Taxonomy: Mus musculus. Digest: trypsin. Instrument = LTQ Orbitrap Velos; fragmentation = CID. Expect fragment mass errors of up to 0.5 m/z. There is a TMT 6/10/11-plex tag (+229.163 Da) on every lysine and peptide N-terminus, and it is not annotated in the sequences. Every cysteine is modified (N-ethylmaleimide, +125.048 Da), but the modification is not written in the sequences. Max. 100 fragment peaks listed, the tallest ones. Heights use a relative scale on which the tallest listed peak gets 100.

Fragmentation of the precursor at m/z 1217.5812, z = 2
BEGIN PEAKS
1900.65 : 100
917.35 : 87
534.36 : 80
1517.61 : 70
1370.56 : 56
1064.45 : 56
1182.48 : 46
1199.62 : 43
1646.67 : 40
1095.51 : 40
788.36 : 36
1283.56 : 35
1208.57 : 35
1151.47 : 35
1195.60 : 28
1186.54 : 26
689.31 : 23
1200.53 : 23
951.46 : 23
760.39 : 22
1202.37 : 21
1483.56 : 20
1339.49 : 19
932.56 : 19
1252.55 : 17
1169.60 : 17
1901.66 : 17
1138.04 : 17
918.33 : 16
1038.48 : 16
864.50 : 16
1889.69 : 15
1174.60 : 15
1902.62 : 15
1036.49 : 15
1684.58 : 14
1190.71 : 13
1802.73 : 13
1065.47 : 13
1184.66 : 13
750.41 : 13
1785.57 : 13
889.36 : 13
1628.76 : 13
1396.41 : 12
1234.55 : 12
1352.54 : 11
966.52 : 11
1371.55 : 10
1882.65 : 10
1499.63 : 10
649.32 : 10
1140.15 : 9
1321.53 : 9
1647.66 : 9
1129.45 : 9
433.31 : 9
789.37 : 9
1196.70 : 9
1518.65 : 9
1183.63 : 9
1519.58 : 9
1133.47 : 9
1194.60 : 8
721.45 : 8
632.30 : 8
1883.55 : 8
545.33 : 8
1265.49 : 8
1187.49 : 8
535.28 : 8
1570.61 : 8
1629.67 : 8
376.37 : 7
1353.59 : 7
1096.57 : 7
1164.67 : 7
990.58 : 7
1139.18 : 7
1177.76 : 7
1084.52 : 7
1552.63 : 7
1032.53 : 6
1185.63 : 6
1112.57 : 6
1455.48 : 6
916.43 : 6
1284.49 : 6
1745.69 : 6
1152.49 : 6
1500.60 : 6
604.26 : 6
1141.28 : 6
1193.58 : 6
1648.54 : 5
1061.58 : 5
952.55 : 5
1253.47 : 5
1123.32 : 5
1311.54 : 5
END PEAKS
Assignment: SCSGVEFSTSGSSNTDTGK - very strong, 99%
Molecular formula: C94[13C]8H162N24[15N]2O40S
Calculated mass: 2433.1371 Da
Precursor mass error: +4.4 ppm
Matched intensity: 75%
Observed mass: 2433.148 Da
Order taken from the database: S1-C2
Assignments: 376.37 [y1], 433.31 [y2], 534.36 [y3], 535.28 [y3 isotope], 545.33 [b2], 604.26 [a3], 632.30 [b3 or y4-NH3], 649.32 [y4], 689.31 [b4], 750.41 [y5], 760.39 [a5], 788.36 [b5], 789.37 [b5 isotope], 864.50 [y6 or y15-H2O 2+], 889.36 [a6], 917.35 [b6], 918.33 [b6 isotope], 951.46 [y7], 952.55 [y7 isotope], 1036.49 [a7], 1038.48 [y8], 1064.45 [b7], 1065.47 [b7 isotope], 1095.51 [y9], 1096.57 [y9 isotope], 1123.32 [a8], 1133.47 [b8-H2O], 1151.47 [b8], 1152.49 [b8 isotope], 1182.48 [y10], 1183.63 [y10 isotope], 1208.57 [prec-H2O 2+], 1234.55 [b9-H2O], 1252.55 [b9], 1253.47 [b9 isotope], 1265.49 [y11-H2O], 1283.56 [y11], 1284.49 [y11 isotope], 1311.54 [a10], 1321.53 [b10-H2O], 1339.49 [b10], 1352.54 [y12-H2O], 1370.56 [y12], 1371.55 [y12 isotope], 1396.41 [b11], 1483.56 [b12], 1499.63 [y13-H2O], 1517.61 [y13], 1518.65 [y13 isotope], 1552.63 [b13-H2O], 1570.61 [b13], 1628.76 [y14-H2O], 1646.67 [y14], 1647.66 [y14 isotope], 1684.58 [b14], 1745.69 [y15], 1785.57 [b15], 1802.73 [y16], 1882.65 [b16-H2O], 1883.55 [b16-H2O isotope], 1889.69 [y17], 1900.65 [b16], 1901.66 [b16 isotope]